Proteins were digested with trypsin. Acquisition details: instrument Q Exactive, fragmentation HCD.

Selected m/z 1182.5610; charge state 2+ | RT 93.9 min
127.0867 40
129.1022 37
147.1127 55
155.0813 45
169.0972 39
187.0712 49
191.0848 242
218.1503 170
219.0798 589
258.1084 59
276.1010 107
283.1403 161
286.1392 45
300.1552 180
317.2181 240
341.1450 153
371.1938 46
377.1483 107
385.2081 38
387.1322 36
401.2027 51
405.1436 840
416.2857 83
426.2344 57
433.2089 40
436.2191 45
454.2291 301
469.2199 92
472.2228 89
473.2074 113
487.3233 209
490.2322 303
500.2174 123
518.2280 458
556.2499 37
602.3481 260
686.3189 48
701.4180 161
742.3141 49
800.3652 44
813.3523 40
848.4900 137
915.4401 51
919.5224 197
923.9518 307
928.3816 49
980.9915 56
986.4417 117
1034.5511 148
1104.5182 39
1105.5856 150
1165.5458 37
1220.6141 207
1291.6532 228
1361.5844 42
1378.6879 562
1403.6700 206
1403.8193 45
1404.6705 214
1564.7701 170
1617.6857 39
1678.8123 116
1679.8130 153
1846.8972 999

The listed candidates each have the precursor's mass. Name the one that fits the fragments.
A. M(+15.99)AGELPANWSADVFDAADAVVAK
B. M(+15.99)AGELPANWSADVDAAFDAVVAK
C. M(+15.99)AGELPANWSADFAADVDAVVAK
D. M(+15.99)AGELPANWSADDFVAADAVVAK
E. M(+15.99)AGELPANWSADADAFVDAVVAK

Choice E, M(+15.99)AGELPANWSADADAFVDAVVAK. Ion types: b and y; matched: 21 for A, 21 for B, 22 for C, 21 for D and 25 for E.

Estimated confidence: 0.99
Matched peaks:
| m/z | ion |
|---|---|
| 129.1022 | y1-H2O |
| 147.1127 | y1 |
| 155.0813 | b2-CH4SO |
| 169.0972 | int(PA) |
| 187.0712 | int(GE) |
| 191.0848 | a2 |
| 218.1503 | y2 |
| 219.0798 | b2 |
| 258.1084 | int(AGE) |
| 276.1010 | b3 |
| 283.1403 | int(PAN) |
| 286.1392 | int(VDA) |
| 300.1552 | int(GEL) |
| 317.2181 | y3 |
| 341.1450 | b4-CH4SO |
| 371.1938 | int(AGEL) |
| 377.1483 | a4 |
| 385.2081 | int(VDAV) |
| 387.1322 | b4-H2O |
| 405.1436 | b4 |
| 416.2857 | y4 |
| 433.2089 | int(DAFV) |
| 454.2291 | b5-CH4SO |
| 469.2199 | int(PANW) |
| 487.3233 | y5 |
| 490.2322 | a5 |
| 500.2174 | b5-H2O |
| 518.2280 | b5 |
| 556.2499 | int(PANWS) |
| 602.3481 | y6 |
| 686.3189 | b7 |
| 701.4180 | y7 |
| 800.3652 | b8 |
| 848.4900 | y8 |
| 915.4401 | y18-NH3^2 |
| 919.5224 | y9 |
| 923.9518 | y18^2 |
| 986.4417 | b9 |
| 1034.5511 | y10 |
| 1105.5856 | y11 |
| 1220.6141 | y12 |
| 1291.6532 | y13 |
| 1378.6879 | y14 |
| 1564.7701 | y15 |
| 1678.8123 | y16 |
| 1679.8130 | y16 M+1 |
| 1846.8972 | y18 |